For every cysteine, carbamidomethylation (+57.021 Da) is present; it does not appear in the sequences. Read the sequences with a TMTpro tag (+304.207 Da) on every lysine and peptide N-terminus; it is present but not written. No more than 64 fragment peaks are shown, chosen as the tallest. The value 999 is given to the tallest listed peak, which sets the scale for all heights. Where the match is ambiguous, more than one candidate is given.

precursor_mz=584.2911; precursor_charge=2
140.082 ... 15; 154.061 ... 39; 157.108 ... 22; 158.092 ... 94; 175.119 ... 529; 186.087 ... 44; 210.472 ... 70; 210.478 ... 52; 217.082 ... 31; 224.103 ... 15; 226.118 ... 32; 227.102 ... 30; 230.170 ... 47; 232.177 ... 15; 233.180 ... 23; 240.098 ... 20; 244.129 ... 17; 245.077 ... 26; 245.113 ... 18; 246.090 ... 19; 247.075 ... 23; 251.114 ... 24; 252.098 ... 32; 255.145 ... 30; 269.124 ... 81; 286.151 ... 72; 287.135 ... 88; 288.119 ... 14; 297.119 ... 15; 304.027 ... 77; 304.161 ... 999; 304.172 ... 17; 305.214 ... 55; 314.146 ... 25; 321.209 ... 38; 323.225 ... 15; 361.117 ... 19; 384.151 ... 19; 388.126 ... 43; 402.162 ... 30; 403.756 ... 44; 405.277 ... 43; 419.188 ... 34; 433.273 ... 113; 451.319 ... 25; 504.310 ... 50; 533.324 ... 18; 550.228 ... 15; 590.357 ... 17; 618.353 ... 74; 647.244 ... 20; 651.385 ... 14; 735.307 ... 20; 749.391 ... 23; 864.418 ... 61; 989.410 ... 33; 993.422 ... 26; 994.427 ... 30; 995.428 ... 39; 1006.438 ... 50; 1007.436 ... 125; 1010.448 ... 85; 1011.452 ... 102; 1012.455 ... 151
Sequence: QANMDER (99%)
Elemental formula: C40[13C]7H79N13[15N]2O17S
Calculated mass: 1166.5675 Da
Precursor mass error: +0.2 ppm
Explained intensity: 62%
Cleavages seen: 6 of 6
Protein match: Gelsolin (Gsn, Q68FP1)
Species: Rattus norvegicus
Assignments:
y1	175.119
y2	304.161
y3	419.188
y4	550.228
y6	735.307
b1	433.273
b2	504.310
b3	618.353
b4	749.391
b5	864.418
y1-H2O	157.108
y1-NH3	158.092
y2-H2O	286.151
y2-NH3	287.135
y3-NH3	402.162
y5-NH3	647.244
a1	405.277
a3	590.357
int AN	186.087
int DE-CO	217.082
int DE	245.077
int NM	246.090
int MD	247.075
int NMD	361.117
tag ion	305.214

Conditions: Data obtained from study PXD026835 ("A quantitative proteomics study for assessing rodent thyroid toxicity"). This sample is of Rattus norvegicus origin. Tissue lysed in RIPA buffer with inhibitors; SP3 digestion with trypsin; TMTpro 16-plex labelling; two fractions; nano-LC (UltiMate 3000, NanoMate ESI) on Q Exactive HF, top-15 data-dependent acquisition. The protease here was trypsin. Tandem mass spectra were obtained on Q Exactive HF by means of HCD fragmentation.